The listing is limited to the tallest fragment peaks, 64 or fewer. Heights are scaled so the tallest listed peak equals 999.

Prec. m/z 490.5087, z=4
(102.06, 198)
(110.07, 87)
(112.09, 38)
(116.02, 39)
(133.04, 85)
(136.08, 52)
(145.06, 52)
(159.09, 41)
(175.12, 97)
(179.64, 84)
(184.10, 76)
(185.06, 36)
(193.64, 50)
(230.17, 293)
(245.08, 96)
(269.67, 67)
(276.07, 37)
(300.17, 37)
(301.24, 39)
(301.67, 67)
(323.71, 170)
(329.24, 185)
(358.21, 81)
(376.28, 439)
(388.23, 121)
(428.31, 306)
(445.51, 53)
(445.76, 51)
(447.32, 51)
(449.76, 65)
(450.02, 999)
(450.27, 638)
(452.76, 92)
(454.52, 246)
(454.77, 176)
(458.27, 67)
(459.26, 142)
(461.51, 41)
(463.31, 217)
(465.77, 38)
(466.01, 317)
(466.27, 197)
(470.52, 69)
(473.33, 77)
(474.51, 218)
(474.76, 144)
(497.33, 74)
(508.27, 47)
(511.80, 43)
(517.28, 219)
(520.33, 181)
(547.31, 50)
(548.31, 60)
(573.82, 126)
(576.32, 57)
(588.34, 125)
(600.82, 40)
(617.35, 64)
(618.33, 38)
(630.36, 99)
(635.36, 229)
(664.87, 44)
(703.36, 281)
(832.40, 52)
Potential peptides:
1. [+229.1629]-RM[+15.9949]S[+79.9663]LIEEEGGK[+229.1629]R | very high, 99%
Formula: C73[13C]8H142N21[15N]2O28PS
Precursor error: -0.3 ppm
Explained intensity: 30%
Bonds covered: 8 of 11
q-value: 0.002
Source protein: Glycogen phosphorylase, liver form (Pygl, Q9ET01)
Protein positions: 428-439
Organism: Mus musculus
Precursor neutral mass: 1958.006 Da
Order not shown by the fragments: M2-S3, G9-K11
Ions assigned: E immonium (102.06) | R-NH3 immonium (112.09) | y1 (175.12) | b1^2+ (193.64) | tag ion (230.17) | b3-H3PO4^2+ (301.67) | y4^2+ (323.71) | b4-H3PO4^2+ (358.21) | y5^2+ (388.23) | y6^2+ (452.76) | p-H3PO4^4+ (466.01) | p-H3PO4^4+ M+1 (466.27) | p-CH4SO^4+ (474.51) | p-CH4SO^4+ M+1 (474.76) | y7-H2O^2+ (508.27) | y7^2+ (517.28) | y8^2+ (573.82) | y9^2+ (630.36) | y10-H3PO4^2+ (664.87)

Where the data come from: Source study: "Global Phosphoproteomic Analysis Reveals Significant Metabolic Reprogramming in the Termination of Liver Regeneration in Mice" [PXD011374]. The sample under study is from Mus musculus. The study maps protein phosphorylation in mouse liver at day 5 after partial hepatectomy, the termination phase of liver regeneration. It compares this with control liver. Samples were TMT-labelled and pooled, fractionated by high-pH reverse-phase chromatography, and phosphopeptides were enriched before LC-MS/MS. Liver lysed in 8 M urea, reduced, alkylated and trypsin-digested. Peptides TMT-labelled and pooled, fractionated by high-pH reverse-phase HPLC into 12 fractions, IMAC phosphopeptide enrichment, then LC-MS/MS on a Q Exactive Plus. Conditions of this sample: material: liver; extract: phosphopeptides (IMAC enrichment). The protease used was trypsin. How were the spectra acquired? On Q Exactive Plus, using HCD.